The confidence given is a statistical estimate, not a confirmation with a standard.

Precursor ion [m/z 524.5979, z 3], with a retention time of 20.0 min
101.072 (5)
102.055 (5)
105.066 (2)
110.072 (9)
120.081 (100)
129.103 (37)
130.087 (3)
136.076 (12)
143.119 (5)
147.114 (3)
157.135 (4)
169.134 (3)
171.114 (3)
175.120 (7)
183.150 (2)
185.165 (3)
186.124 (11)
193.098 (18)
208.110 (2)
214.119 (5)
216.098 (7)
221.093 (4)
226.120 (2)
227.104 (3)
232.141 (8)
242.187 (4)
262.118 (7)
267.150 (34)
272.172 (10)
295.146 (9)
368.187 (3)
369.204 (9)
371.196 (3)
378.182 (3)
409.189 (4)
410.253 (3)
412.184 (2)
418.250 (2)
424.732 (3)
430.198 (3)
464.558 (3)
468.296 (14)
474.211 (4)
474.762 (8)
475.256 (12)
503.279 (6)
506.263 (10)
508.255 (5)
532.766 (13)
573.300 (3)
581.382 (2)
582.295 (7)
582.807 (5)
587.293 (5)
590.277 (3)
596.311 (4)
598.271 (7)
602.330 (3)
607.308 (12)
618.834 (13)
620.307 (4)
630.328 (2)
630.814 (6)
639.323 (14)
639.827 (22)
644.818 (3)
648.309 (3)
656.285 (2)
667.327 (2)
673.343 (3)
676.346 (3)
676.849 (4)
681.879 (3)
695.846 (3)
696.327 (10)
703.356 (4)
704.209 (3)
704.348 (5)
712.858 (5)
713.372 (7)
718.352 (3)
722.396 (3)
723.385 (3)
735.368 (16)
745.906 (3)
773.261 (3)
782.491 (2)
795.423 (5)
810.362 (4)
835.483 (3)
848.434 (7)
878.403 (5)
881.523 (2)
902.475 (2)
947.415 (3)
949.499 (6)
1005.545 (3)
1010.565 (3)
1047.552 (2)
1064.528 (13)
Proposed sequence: GYDPEEGKDIPVPR
Est. probability: 0.90
Chemical formula: C69H106N18O24; Theoretical neutral mass: 1570.7627 Da; Matched intensity: 16%; Bond coverage: 9 of 13; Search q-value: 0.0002; Neutral mass: 1570.772 Da; Order not shown by the fragments: G1-Y2, P4-E5, G7-D9
Labelled peaks: 102.055: immonium E, 136.076: immonium Y, 175.120: y1, 186.124: y3(2+), 193.098: a2, 221.093: b2, 272.172: y2, 468.296: y4, 581.382: y5, 618.834: y11(2+), 676.346: y12(2+), 676.849: y12(2+) iso1, 881.523: y8, 1010.565: y9

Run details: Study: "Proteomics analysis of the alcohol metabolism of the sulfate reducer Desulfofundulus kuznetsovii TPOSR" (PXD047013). The biological source of the sample is Desulfofundulus sp. TPOSR. The sample: strain: TPOSR (DSM 110707); genome: GCF_011393055.1; material: cells; treatment: lactate (20 mM) as electron donor; time: mid-exponential phase. For digestion, trypsin was used. Mass spectrometer: Orbitrap Exploris 480. Fragmentation method: HCD.